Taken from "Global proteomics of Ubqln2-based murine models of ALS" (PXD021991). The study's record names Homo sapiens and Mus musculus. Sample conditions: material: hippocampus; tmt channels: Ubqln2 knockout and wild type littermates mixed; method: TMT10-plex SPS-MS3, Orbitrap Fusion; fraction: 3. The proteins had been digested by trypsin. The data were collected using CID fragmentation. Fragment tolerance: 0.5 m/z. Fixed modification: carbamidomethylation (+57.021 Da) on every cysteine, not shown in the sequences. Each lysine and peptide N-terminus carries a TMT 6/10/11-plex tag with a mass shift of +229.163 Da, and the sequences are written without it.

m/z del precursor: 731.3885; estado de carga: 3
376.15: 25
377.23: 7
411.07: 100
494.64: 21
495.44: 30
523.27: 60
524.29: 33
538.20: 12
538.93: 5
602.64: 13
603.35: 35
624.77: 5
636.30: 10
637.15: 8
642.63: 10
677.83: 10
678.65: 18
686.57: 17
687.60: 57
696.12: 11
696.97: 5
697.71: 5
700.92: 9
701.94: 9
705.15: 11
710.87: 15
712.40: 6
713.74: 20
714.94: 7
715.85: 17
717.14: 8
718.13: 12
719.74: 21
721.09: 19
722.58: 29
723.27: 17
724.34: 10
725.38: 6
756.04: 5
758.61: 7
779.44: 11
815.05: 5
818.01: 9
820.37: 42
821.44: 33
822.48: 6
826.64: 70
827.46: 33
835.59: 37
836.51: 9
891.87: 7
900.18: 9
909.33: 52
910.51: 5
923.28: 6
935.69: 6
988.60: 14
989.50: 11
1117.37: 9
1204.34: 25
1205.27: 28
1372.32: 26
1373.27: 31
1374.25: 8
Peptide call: QLASEEDDSPAPSLFK (confidence 0.99)
Modifications: only the fixed ones
Precursor error: +1.0 ppm
Cleavages seen: 8 of 15
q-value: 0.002
From protein: Conserved oligomeric Golgi complex subunit 1 (Cog1, Q9Z160)
Residues: 956-971
Peak annotations: 376.15 = y1, 377.23 = y1 13C, 411.07 = y5^2+, 494.64 = y7^2+, 523.27 = y2, 538.20 = y8^2+, 602.64 = b9^2+, 636.30 = y3, 677.83 = b11-18^2+, 686.57 = b11^2+, 718.13 = y11^2+, 723.27 = y4, 724.34 = y4 13C, 820.37 = y5, 826.64 = b14-18^2+, 835.59 = b14^2+, 909.33 = b15^2+, 988.60 = y7, 989.50 = y7 13C, 1117.37 = b8, 1204.34 = b9, 1372.32 = b11